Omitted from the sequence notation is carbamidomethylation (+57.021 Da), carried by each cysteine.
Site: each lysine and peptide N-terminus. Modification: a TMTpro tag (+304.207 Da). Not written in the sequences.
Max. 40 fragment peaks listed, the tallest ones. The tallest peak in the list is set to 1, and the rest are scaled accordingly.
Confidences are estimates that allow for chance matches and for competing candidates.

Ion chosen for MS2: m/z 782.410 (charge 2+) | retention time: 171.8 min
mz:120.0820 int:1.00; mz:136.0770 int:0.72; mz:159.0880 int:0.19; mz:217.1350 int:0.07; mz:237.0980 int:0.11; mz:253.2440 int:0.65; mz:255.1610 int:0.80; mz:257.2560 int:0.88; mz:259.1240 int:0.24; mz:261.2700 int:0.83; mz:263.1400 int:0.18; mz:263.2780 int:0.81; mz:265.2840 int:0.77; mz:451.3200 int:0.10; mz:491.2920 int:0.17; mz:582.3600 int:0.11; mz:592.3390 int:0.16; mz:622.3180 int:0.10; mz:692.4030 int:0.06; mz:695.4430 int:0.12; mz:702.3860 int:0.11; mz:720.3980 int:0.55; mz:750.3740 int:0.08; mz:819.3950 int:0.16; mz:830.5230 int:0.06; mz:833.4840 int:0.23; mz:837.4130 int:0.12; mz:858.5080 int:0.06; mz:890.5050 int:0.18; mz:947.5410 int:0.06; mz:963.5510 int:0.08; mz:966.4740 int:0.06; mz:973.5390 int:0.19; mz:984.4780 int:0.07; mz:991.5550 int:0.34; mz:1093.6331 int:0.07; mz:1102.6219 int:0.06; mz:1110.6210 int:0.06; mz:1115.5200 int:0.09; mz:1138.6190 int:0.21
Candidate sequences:
1. WTQLGTFYPF, probability 99%
PTMs: only the fixed ones
Chemical formula: C72[13C]7H107N13[15N]2O18
Matched intensity: 39%
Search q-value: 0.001
Order not shown by the fragments: P9-F10
Peak identities: immonium F at 120.0820, immonium Y at 136.0770, b3 at 720.3980, b6 at 991.5550, b4 at 833.4840, b7 at 1138.6190, b6-18 at 973.5390, b5 at 890.5050, y2 at 263.1400, b1 at 491.2920, b2 at 592.3390, b3-18 at 702.3860, a6 at 963.5510, a3 at 692.4030, a7 at 1110.6210

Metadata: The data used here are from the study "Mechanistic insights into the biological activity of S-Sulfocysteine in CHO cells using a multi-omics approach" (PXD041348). The sample was taken from Cricetulus griseus. Sample conditions: run type: fraction series; strain: CHO-K1 GS; material: cells; extract: tryptic peptides, high pH reversed-phase fraction; fraction: fraction 4. The proteins were cleaved with trypsin. Instrument = timsTOF Pro.